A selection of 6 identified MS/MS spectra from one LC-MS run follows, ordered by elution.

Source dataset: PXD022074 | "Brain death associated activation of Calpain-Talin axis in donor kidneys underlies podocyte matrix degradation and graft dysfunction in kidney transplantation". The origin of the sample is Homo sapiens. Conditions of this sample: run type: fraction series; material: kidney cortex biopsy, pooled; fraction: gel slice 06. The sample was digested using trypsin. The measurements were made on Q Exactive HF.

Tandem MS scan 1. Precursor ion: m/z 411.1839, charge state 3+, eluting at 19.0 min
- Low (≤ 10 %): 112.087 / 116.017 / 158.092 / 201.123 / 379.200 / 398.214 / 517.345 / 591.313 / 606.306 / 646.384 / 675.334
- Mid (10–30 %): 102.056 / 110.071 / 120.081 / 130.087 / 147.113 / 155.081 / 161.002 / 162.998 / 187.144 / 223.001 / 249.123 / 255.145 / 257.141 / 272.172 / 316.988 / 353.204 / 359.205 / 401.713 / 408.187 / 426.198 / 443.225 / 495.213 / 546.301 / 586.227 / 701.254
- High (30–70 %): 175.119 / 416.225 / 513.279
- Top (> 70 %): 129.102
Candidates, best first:
  EAKDC[Carbamidomethyl]DPGSPR, very strong, 99%
Formula: C48H78N16O20S | Bond coverage: 5 of 10 | Order not fixed by the main ion series: E1-D6
What each peak is: 175.119 [y(1)] | 272.172 [y(2)] | 359.205 [y(3)] | 416.225 [y(4)] | 513.279 [y(5)] | 257.141 [y(5)++] | 158.092 [y(1)-NH3] | 255.145 [y(2)-NH3] | 398.214 [y(4)-H2O] | 426.198 [b(4)-H2O] | 586.227 [b(5)-H2O] | 701.254 [b(6)-H2O] | 102.056 [a(1)] | 155.081 [int(PG)] | 112.087 [imm R-NH3]

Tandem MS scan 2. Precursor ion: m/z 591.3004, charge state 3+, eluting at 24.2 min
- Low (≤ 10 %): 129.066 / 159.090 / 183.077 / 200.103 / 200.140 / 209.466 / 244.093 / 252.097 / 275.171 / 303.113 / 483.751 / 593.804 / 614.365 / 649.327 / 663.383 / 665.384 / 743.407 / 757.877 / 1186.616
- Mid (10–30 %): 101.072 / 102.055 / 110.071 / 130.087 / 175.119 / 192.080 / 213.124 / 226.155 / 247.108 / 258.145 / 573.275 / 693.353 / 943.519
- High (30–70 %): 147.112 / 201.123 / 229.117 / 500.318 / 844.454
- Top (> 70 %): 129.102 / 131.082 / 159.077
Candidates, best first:
  SAVEAQNEVTENPKQK, very strong, 99%
Formula: C73H122N22O29 | Bond coverage: 11 of 15 | Order not fixed by the main ion series: S1-A2, A5-Q6, N7-E8, P13-K14
What each peak is: 147.112 [y(1)] | 275.171 [y(2)] | 500.318 [y(4)] | 614.365 [y(5)] | 743.407 [y(6)] | 844.454 [y(7)] | 943.519 [y(8)] | 1186.616 [y(10)] | 593.804 [y(10)++] | 693.353 [y(12)++] | 757.877 [y(13)++] | 159.077 [b(2)] | 258.145 [b(3)] | 129.102 [y(1)-H2O] | 130.087 [y(1)-NH3] | 649.327 [y(11)-NH3++] | 131.082 [a(2)] | 200.103 [int(AQ)] | 201.123 [int(VT)] | 226.155 [int(PK)] | 229.117 [int(VE)] | 244.093 [int(NE)] | 101.072 [imm Q] | 102.055 [imm E]

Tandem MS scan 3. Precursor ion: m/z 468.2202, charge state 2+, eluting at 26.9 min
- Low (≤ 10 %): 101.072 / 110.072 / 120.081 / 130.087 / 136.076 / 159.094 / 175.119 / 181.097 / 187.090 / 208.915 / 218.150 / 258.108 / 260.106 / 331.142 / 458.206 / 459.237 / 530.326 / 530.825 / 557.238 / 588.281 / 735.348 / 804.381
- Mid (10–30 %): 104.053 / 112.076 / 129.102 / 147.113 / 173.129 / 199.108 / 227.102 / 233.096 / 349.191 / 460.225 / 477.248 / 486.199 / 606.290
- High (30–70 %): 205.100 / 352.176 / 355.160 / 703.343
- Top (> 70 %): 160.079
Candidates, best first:
  MTPEQMAK, very strong, 99%
Formula: C38H66N10O13S2 | Bond coverage: 6 of 7 | Order not fixed by the main ion series: M1-T2
What each peak is: 147.113 [y(1)] | 218.150 [y(2)] | 349.191 [y(3)] | 477.248 [y(4)] | 606.290 [y(5)] | 703.343 [y(6)] | 352.176 [y(6)++] | 233.096 [b(2)] | 129.102 [y(1)-H2O] | 130.087 [y(1)-NH3] | 459.237 [y(4)-H2O] | 460.225 [y(4)-NH3] | 588.281 [y(5)-H2O] | 205.100 [a(2)] | 181.097 [int(TP-H2O)] | 199.108 [int(TP)] | 227.102 [int(PE)] | 258.108 [int(EQ)] | 260.106 [int(QM)] | 331.142 [int(QMA)] | 355.160 [int(PEQ)] | 486.199 [int(PEQM)] | 557.238 [int(PEQMA)] | 101.072 [imm Q] | 104.053 [imm M]

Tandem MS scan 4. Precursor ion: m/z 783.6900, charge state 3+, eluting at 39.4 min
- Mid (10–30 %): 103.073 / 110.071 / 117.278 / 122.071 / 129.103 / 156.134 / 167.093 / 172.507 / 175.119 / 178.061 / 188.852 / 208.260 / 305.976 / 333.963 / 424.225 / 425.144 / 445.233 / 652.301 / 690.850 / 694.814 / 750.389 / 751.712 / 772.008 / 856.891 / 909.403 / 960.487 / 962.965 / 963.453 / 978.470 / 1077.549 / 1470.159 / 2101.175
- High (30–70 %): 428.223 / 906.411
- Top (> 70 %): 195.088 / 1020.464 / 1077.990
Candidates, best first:
  GHDDIVNFERQEQEGEQYR, strong, 90%
Formula: C98H145N31O37 | Bond coverage: 8 of 18 | Order not fixed by the main ion series: G1-H2, N7-E12, Q13-E14, G15-Y18
What each peak is: 175.119 [y(1)] | 652.301 [y(5)] | 909.403 [y(7)] | 856.891 [y(13)++] | 906.411 [y(14)++] | 962.965 [y(15)++] | 1020.464 [y(16)++] | 1077.990 [y(17)++] | 195.088 [b(2)] | 425.144 [b(4)] | 167.093 [a(2)] | 110.071 [imm H]

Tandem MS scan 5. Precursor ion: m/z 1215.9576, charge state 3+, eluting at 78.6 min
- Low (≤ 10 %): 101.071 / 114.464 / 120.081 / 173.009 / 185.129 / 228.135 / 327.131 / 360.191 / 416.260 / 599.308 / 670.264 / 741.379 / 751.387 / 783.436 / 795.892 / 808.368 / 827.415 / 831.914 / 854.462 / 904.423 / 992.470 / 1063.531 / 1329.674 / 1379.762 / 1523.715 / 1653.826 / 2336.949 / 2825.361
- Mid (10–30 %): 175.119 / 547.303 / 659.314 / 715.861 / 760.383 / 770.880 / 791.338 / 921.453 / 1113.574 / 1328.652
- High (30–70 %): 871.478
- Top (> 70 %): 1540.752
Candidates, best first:
  MSQYANLLAAQGSIAAALAFLPDNTNQPNIMQLR, strong, 90%
Formula: C159H257N45O49S2 | Bond coverage: 12 of 33 | Order not fixed by the main ion series: M1-L7, Q11-F20, P22-D23, N24-T25, N26-Q27, P28-I30, Q32-L33
What each peak is: 175.119 [y(1)] | 416.260 [y(3)] | 547.303 [y(4)] | 871.478 [y(7)] | 1113.574 [y(9)] | 1328.652 [y(11)] | 1540.752 [y(13)] | 770.880 [y(13)++] | 1653.826 [y(14)] | 827.415 [y(14)++] | 808.368 [b(7)] | 921.453 [b(8)] | 992.470 [b(9)] | 1063.531 [b(10)] | 854.462 [y(7)-NH3] | 599.308 [y(10)-NH3++] | 1523.715 [y(13)-NH3] | 791.338 [b(7)-NH3] | 904.423 [b(8)-NH3] | 185.129 [int(LA)] | 228.135 [int(NL)] | 327.131 [int(PDN)] | 101.071 [imm Q] | 120.081 [imm F]

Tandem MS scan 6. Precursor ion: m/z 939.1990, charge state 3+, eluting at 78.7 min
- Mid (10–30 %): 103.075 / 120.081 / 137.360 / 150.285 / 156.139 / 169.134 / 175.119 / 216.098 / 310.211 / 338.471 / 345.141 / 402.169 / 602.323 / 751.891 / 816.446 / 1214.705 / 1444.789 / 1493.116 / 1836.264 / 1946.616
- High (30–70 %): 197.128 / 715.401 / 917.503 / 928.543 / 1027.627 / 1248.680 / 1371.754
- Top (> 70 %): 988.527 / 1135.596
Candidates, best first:
  FLREIIGVVSQEPVLFATTIAENIR, strong, 90%
Formula: C129H211N33O37 | Bond coverage: 11 of 24 | Order not fixed by the main ion series: F1-V8, S10-E12, P13-V14, A21-I24
What each peak is: 175.119 [y(1)] | 602.323 [y(5)] | 715.401 [y(6)] | 816.446 [y(7)] | 917.503 [y(8)] | 988.527 [y(9)] | 1135.596 [y(10)] | 1248.680 [y(11)] | 1444.789 [y(13)] | 928.543 [b(8)] | 1027.627 [b(9)] | 1371.754 [b(12)] | 169.134 [int(PV-CO)] | 197.128 [int(PV)] | 216.098 [int(SQ)] | 310.211 [int(PVL)] | 120.081 [imm F]